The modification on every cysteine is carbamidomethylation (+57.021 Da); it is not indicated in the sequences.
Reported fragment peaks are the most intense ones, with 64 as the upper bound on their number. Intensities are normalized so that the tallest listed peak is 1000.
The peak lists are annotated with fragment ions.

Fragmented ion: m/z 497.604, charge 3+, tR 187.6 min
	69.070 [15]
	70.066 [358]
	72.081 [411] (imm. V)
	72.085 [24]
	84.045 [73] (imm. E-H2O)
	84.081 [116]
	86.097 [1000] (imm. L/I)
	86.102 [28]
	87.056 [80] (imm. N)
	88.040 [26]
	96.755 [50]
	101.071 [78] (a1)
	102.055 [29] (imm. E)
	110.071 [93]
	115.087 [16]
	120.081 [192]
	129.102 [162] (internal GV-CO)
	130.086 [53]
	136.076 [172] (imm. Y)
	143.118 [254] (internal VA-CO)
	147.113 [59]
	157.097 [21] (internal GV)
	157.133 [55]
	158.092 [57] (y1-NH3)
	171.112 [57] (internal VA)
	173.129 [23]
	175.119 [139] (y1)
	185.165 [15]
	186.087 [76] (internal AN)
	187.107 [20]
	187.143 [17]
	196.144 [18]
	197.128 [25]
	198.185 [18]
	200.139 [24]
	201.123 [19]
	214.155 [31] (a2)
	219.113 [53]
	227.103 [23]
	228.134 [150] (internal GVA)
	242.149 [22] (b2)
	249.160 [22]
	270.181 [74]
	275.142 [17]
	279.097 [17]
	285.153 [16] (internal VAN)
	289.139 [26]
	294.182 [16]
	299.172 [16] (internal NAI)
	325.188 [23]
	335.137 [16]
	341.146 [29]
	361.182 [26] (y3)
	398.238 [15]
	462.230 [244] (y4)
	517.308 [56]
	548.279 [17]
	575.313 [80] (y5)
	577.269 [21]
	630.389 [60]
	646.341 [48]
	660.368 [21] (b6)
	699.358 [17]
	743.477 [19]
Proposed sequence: QIVYGVANAITGER
Probability: 0.98
Modifications: none
Chemical formula: C65H107N19O21
Calculated mass: 1489.7889 Da
Share of listed intensity explained: 64%
Bond coverage: 6 of 13
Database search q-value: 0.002
Source protein: Enoyl reductase (ER) domain-containing protein (TRIADDRAFT_13142, B3S5H8)
Location: 233-246
Stretches of unproven order: Q1-I2, V3-V6, A7-A9, G12-E13

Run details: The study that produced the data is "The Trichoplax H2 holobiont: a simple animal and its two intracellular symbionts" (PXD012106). The sample was prepared from Trichoplax sp. H2. The enzyme used for digestion was trypsin. Tandem mass spectra were obtained on Q Exactive by means of HCD fragmentation.